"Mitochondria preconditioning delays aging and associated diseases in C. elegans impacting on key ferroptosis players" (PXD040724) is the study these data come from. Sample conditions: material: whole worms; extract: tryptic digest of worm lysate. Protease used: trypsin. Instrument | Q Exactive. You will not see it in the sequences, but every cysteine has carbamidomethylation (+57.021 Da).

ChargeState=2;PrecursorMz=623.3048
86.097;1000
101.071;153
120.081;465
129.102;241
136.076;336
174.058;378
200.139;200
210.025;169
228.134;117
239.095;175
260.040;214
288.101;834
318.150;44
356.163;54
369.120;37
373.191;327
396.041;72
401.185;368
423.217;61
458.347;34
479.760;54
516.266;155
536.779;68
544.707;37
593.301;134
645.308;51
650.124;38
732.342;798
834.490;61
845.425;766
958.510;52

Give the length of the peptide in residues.
10 residues in total.

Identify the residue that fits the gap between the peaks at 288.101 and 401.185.
The gap comes to 113.084. The residue that fits is leucine or isoleucine (L/I), residue mass 113.084.

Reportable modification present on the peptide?
Yes, the peptide is modified: acetylation on the N-terminus.

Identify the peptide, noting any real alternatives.
- [Acetyl]-MNIISEHGFR, probability 99%

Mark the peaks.
86.097 (immonium L/I); 120.081 (immonium F); 174.058 (b1); 200.139 (internal NI-CO); 228.134 (internal NI); 288.101 (b2); 373.191 (a3); 401.185 (b3); 423.217 (y7 2+); 479.760 (y8 2+); 516.266 (y4); 536.779 (y9 2+); 645.308 (y5); 732.342 (y6); 845.425 (y7); 958.510 (y8)

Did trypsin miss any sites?
None were missed.

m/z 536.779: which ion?
m/z 536.779 corresponds to y9 2+, i.e. the last 9 residues (NIISEHGFR), charge 2+.